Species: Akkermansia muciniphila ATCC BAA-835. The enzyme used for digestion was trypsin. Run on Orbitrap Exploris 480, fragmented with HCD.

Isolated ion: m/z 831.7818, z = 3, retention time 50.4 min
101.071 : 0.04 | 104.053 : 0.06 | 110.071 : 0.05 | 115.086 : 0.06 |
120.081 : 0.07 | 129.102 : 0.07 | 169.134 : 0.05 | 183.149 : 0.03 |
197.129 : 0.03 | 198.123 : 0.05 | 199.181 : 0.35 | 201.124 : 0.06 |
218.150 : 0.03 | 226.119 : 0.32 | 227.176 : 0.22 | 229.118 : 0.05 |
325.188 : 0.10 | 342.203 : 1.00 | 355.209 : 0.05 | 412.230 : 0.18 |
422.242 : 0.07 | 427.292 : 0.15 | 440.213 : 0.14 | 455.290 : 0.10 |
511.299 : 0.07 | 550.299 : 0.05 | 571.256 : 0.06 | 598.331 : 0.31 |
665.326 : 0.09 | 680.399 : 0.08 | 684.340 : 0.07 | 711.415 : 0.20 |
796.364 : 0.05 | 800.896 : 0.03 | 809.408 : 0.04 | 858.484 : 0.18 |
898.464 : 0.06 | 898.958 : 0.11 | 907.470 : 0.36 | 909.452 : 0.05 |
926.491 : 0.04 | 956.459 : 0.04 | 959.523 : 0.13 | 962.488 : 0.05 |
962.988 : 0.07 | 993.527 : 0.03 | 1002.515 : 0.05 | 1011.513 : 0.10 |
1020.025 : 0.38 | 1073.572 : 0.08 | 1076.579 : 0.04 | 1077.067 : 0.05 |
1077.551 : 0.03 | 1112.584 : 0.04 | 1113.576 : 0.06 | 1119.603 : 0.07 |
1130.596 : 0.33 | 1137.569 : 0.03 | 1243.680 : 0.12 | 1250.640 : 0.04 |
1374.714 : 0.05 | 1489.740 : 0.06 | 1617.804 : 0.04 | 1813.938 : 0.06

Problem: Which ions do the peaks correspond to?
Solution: 342.203 [b3], 1020.025 [y19++], 907.470 [y17++], 199.181 [a2], 1130.596 [y11], 226.119 [int. PQ], 598.331 [y6], 227.176 [b2], 711.415 [y7], 858.484 [y8], 412.230 [y4], 427.292 [a4], 440.213 [int. PVQD], 959.523 [y9], 1243.680 [y12], 898.958 [y17-NH3++], 325.188 [int. QPV], 455.290 [b4], 1011.513 [y19-NH3++], 665.326 [int. PQPVQD], 680.399 [b6], 1073.572 [y10], 129.102 [y1-H2O], 120.081 [immonium F], 1119.603 [b10], 684.340 [int. PVQDML], 511.299 [y5], 422.242 [int. PQPV], 962.988 [y18-NH3++], 571.256 [int. PVQDM], 1489.740 [y14], 104.053 [immonium M], 201.124 [y2-NH3], 898.464 [y17-H2O++], 1113.576 [y11-NH3], 1813.938 [y17], 1374.714 [y13], 198.123 [int. PQ-CO], 355.209 [y3], 110.071 [immonium H], 169.134 [int. PV-CO], 229.118 [int. LD], 550.299 [int. PQPVQ], 962.488 [y18-H2O++], 1250.640 [b11], 1617.804 [y15], 101.071 [immonium Q], 1112.584 [y11-H2O], 809.408 [y15++], 218.150 [y2], 800.896 [y15-NH3++], 197.129 [int. PV]

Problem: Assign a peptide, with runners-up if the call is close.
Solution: LLDLPQPVQDMLGNTFISVGHAK
Conf.: 0.99

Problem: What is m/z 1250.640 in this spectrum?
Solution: m/z 1250.640 corresponds to b11, i.e. the first 11 residues (LLDLPQPVQDM), charge 1+.